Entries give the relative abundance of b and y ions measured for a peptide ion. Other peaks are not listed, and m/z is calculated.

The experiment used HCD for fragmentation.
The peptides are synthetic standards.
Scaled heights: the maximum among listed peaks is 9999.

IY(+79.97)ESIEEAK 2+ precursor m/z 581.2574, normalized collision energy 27
147.113  1400 = y1; 218.150  3401 = y2; 347.193  1300 = y3;
357.121  7997 = b2; 476.235  2300 = y4; 486.164  2800 = b3;
573.196  1700 = b4; 589.319  1400 = y5; 676.351  4199 = y6;
686.280  700 = b5; 805.394  9999 = y7; 815.322  800 = b6;
944.365  800 = b7; 1015.402  200 = b8; 1048.423  9701 = y8

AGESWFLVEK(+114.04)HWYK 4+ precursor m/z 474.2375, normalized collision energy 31
129.066  1800 = b2; 147.113  2900 = y1; 258.108  1100 = b3;
310.176  1999 = y2; 345.140  900 = b4; 406.221  500 = y8^3;
438.230  1300 = y5^2; 496.255  1800 = y3; 502.751  2900 = y6^2;
531.220  700 = b5; 552.285  9999 = y7^2; 608.827  9301 = y8^2;
633.314  1800 = y4; 678.288  900 = b6; 682.362  5698 = y9^2;
775.401  1100 = y10^2; 818.917  1999 = y11^2; 875.452  1999 = y5;
1004.495  3601 = y6; 1103.563  1600 = y7; 1216.647  500 = y8

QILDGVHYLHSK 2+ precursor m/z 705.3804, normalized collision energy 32
147.113  2300 = y1; 234.145  6899 = y2; 242.150  6401 = b2;
355.234  1100 = b3; 371.204  5200 = y3; 392.709  1600 = y6^2;
470.261  400 = b4; 470.754  3501 = y8^2; 484.288  3401 = y4;
520.282  1999 = b9^2; 528.267  1300 = y9^2; 584.809  3701 = y10^2;
588.812  300 = b10^2; 626.351  400 = b6; 632.328  1100 = b11^2;
641.351  1200 = y11^2; 647.351  4299 = y5; 763.410  400 = b7;
784.410  7299 = y6; 883.478  1000 = y7; 926.473  900 = b8;
940.500  5297 = y8; 1039.557  700 = b9; 1055.527  5698 = y9;
1168.611  9999 = y10; 1176.616  600 = b10; 1281.695  300 = y11

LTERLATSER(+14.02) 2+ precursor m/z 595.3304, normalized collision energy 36
189.135  9999 = y1; 215.139  1800 = b2; 318.177  500 = y2;
405.209  1100 = y3; 423.743  6098 = y7^2; 488.265  1300 = y8^2;
500.283  2199 = b4; 506.257  2900 = y4; 538.788  1100 = y9^2;
577.294  6601 = y5; 613.367  400 = b5; 684.404  1100 = b6;
690.378  6401 = y6; 785.452  1200 = b7; 872.484  1400 = b8;
975.522  200 = y8; 1001.526  5400 = b9

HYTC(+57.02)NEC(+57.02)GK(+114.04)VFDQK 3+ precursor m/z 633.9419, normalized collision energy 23
147.113  1600 = y1; 275.171  7499 = y2; 281.608  100 = b4^2;
301.130  3200 = b2; 318.671  100 = y5^2; 338.629  600 = b5^2;
390.198  2700 = y3; 402.177  700 = b3; 403.150  2400 = b6^2;
439.740  1100 = y6^2; 468.251  1600 = y7^2; 483.166  400 = b7^2;
537.267  5200 = y4; 548.266  2700 = y8^2; 562.208  1300 = b4;
612.788  500 = y9^2; 632.745  4799 = b9^2; 636.335  5800 = y5;
669.809  400 = y10^2; 676.251  3200 = b5; 682.280  3000 = b10^2;
749.824  500 = y11^2; 755.814  1500 = b11^2; 800.348  3501 = y12^2;
805.293  4899 = b6; 813.327  9999 = b12^2; 877.357  900 = b13^2;
878.473  700 = y6; 881.880  2400 = y13^2; 935.495  3601 = y7;
965.324  1899 = b7; 1022.345  800 = b8; 1095.525  1800 = y8

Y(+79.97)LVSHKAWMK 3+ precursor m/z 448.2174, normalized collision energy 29
147.113  5400 = y1; 278.153  1700 = y2; 357.121  2099 = b2;
400.715  3701 = y6^2; 444.231  8700 = y7^2; 464.233  400 = y3;
493.766  9999 = y8^2; 535.270  1800 = y4; 550.308  3000 = y9^2;
663.365  2099 = y5; 800.424  400 = y6; 887.456  1200 = y7

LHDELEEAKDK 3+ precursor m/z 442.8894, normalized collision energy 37
147.113  1999 = y1; 231.140  1300 = y4^2; 248.114  200 = b4^2;
251.150  9101 = b2; 262.140  7001 = y2; 366.177  5097 = b3;
390.235  3100 = y3; 416.724  200 = y7^2; 461.272  4499 = y4;
495.220  9999 = b4; 590.314  3300 = y5; 607.288  300 = y10^2;
608.304  1999 = b5; 719.357  1800 = y6; 737.346  500 = b6;
832.441  600 = y7; 866.389  100 = b7; 1076.511  200 = y9

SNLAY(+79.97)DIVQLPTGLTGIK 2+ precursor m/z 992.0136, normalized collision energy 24
147.113  400 = y1; 202.082  700 = b2; 315.166  1100 = b3;
317.218  500 = y3; 386.203  800 = b4; 418.266  800 = y4;
588.372  500 = y6; 629.233  1200 = b5; 744.260  1000 = b6;
786.472  9999 = y8; 857.344  1899 = b7; 891.476  400 = y16^2;
899.556  4799 = y9; 956.412  1899 = b8; 1027.615  4799 = y10;
1084.471  1700 = b9; 1126.683  3798 = y11; 1197.555  3501 = b10;
1239.767  600 = y12; 1354.794  1500 = y13; 1597.824  1100 = y14;
1668.861  400 = y15

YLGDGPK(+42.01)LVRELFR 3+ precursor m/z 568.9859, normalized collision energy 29
175.119  100 = y1; 277.155  700 = b2; 600.367  300 = y9^2;
628.877  3899 = y10^2; 686.391  600 = y11^2; 714.902  9999 = y12^2;
771.444  1700 = y13^2

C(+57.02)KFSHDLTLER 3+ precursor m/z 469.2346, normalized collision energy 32
175.119  3899 = y1; 289.133  800 = b2; 304.162  1300 = y2;
330.650  1700 = b5^2; 388.163  7597 = b6^2; 417.246  3300 = y3;
436.201  600 = b3; 442.235  4199 = y7^2; 444.705  900 = b7^2;
485.751  2700 = y8^2; 495.229  200 = b8^2; 518.293  9999 = y4;
523.233  200 = b4; 559.285  2900 = y9^2; 616.292  200 = b10^2;
623.333  1300 = y10^2; 631.377  6699 = y5; 660.292  500 = b5;
746.404  7402 = y6; 775.319  1000 = b6; 883.463  500 = y7;
970.495  600 = y8

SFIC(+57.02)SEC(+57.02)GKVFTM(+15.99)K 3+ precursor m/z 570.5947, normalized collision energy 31
147.113  1000 = y1; 235.108  6401 = b2; 294.148  800 = y2;
348.192  700 = b3; 395.196  900 = y3; 493.744  600 = y8^2;
542.264  1300 = y4; 558.265  500 = y9^2; 601.781  3601 = y10^2;
681.796  9999 = y11^2; 738.338  6098 = y12^2; 769.428  100 = y6;
826.449  600 = y7; 986.480  700 = y8; 1069.444  200 = b9;
1115.522  300 = y9; 1202.554  900 = y10

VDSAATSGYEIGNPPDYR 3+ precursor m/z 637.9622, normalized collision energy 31
175.119  800 = y1; 215.103  1000 = b2; 275.635  500 = y4^2;
302.135  500 = b3; 324.161  6801 = y5^2; 338.182  6201 = y2;
373.172  100 = b4; 381.182  200 = y6^2; 444.209  200 = b5;
453.209  600 = y3; 530.757  400 = y9^2; 550.262  4599 = y4;
612.288  200 = y10^2; 632.289  200 = b7; 647.315  9999 = y5;
689.310  400 = b8; 761.358  1899 = y6; 770.357  100 = y14^2;
818.379  4299 = y7; 852.373  200 = b9; 931.463  800 = y8;
981.416  700 = b10; 1060.506  300 = y9; 1151.521  200 = b12

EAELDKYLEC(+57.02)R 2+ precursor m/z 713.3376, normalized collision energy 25
175.119  1000 = y1; 201.087  1899 = b2; 330.130  5000 = b3;
335.150  7299 = y2; 464.192  2300 = y3; 548.776  5698 = y8^2;
558.241  3798 = b5; 577.276  3601 = y4; 613.298  5898 = y9^2;
648.816  5898 = y10^2; 740.340  9501 = y5; 849.399  1700 = b7;
868.435  7997 = y6; 983.461  9999 = y7; 1091.526  2400 = b9;
1096.546  4399 = y8